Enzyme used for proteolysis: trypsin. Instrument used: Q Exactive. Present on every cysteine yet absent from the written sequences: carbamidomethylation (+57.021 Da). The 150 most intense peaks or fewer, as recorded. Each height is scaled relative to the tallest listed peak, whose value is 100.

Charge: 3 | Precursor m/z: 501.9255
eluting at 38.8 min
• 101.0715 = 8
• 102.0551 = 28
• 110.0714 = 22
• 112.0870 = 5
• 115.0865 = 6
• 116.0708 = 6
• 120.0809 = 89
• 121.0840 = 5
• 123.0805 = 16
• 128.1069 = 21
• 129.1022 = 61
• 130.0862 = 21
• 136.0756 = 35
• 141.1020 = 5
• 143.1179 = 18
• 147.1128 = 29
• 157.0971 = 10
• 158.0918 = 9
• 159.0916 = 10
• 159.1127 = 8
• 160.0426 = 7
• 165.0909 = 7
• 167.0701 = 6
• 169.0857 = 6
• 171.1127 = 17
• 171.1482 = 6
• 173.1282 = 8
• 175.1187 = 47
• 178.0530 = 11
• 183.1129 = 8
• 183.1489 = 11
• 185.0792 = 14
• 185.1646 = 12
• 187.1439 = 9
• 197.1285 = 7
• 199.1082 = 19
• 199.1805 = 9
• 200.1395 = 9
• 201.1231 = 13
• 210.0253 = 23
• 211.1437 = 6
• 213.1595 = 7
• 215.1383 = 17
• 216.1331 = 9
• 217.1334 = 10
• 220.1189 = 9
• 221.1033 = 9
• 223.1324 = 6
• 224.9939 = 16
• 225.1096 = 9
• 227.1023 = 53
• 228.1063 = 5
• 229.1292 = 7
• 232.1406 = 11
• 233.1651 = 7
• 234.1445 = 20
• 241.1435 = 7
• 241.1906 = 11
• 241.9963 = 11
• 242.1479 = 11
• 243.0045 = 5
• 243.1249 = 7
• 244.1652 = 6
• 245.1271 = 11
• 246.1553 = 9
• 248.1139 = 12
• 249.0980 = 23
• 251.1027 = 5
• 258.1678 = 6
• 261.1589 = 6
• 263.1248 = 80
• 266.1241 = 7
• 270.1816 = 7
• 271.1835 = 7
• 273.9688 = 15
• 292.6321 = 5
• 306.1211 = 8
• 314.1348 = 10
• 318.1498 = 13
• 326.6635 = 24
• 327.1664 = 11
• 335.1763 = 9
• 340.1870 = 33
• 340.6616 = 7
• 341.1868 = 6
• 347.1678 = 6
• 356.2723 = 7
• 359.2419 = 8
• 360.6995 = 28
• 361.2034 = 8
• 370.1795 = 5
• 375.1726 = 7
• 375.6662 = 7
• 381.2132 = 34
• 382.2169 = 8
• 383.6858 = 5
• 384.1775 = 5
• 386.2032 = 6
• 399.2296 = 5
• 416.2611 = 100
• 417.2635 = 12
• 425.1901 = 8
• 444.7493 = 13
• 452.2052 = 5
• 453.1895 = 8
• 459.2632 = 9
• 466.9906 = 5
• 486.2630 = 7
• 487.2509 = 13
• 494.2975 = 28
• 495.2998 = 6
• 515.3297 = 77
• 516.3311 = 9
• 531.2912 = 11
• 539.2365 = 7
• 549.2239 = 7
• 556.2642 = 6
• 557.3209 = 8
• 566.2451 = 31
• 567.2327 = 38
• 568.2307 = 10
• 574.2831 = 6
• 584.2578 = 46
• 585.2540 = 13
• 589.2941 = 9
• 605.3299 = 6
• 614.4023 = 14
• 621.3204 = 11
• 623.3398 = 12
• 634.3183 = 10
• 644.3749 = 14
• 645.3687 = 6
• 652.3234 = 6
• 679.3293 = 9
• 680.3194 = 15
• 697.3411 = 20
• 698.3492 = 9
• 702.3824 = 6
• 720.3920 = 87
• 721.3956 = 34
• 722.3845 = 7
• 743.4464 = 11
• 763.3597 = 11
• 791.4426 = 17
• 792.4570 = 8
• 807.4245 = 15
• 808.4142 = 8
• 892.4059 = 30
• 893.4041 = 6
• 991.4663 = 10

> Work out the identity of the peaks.
147.1128 is y1 | 234.1445 is y2 | 381.2132 is y3 | 494.2975 is y4 | 623.3398 is y5 | 720.3920 is y6 | 360.6995 is y6++ | 807.4245 is y7 | 266.1241 is b2 | 584.2578 is b5 | 292.6321 is b5++ | 697.3411 is b6 | 679.3293 is b12++ | 129.1022 is y1-H2O | 130.0862 is y1-NH3 | 216.1331 is y2-H2O | 605.3299 is y5-H2O | 702.3824 is y6-H2O | 248.1139 is b2-H2O | 249.0980 is b2-NH3 | 306.1211 is b3-NH3 | 452.2052 is b4-H2O | 453.1895 is b4-NH3 | 566.2451 is b5-H2O | 567.2327 is b5-NH3 | 680.3194 is b6-NH3 | 340.6616 is b6-NH3++ | 383.6858 is b7-H2O++ | 384.1775 is b7-NH3++ | 101.0715 is a1 | 556.2642 is a5 | 314.1348 is SPE internal | 340.1870 is PEI internal | 487.2509 is PEIF internal | 574.2831 is PEIFS internal | 102.0551 is imm. E | 110.0714 is imm. H | 120.0809 is imm. F | 121.0840 is imm. F 13C | 341.1868 is PEI internal 13C | 361.2034 is y6++ 13C | 382.2169 is y3 13C | 495.2998 is y4 13C | 568.2307 is b5-NH3 13C | 698.3492 is b6 13C | 721.3956 is y6 13C

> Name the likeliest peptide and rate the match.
{"QHGFNISPEIFSK": "very high, 99%"}

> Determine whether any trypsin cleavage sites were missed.
Missed cleavages: none.

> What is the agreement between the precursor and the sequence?
The deviation from the calculated m/z of 501.9245 is +1.9 ppm.